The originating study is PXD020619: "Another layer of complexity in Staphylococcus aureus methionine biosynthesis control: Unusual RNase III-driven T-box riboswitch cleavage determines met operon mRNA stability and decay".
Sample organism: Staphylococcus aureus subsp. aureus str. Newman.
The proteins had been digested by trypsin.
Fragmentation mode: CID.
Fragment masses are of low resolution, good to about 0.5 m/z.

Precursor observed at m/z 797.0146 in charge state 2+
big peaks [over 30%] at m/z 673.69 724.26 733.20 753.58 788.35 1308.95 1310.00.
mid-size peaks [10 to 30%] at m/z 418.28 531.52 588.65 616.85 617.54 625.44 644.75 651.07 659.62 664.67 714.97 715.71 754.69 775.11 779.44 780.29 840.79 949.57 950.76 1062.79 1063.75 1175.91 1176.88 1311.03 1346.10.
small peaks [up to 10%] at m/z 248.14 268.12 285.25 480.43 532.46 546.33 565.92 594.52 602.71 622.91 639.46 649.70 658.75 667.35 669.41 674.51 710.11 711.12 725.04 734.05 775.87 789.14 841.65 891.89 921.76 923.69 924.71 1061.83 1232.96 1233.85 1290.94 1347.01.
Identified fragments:
mz,ion
248.14,y2
268.12,b2-NH3
285.25,b2
418.28,y4
531.52,y5
532.46,y5 13C
588.65,b11^2
625.44,b6
644.75,y6
673.69,b13^2
724.26,b14^2 or y14-H2O^2
733.20,y14^2
753.58,b7
754.69,b7 13C
788.35,precursor-H2O^2
840.79,y8
841.65,y8 13C
921.76,a9
949.57,b9
950.76,b9 13C
1062.79,b10
1063.75,b10 13C
1175.91,b11
1176.88,b11 13C
1232.96,b12
1233.85,b12 13C
1290.94,y13-H2O
1308.95,y13
1310.00,y13 13C
1346.10,b13
1347.01,b13 13C
Match: KRPATAKPVLLGITK (99%)
Modifications: none
Elemental formula: C73H133N21O18
Cleavages seen: 9 of 14
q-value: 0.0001
Taxon: Staphylococcus aureus
Observed mass: 1592.015 Da
Stretches of unproven order: P3-A6, P8-V9, T14-K15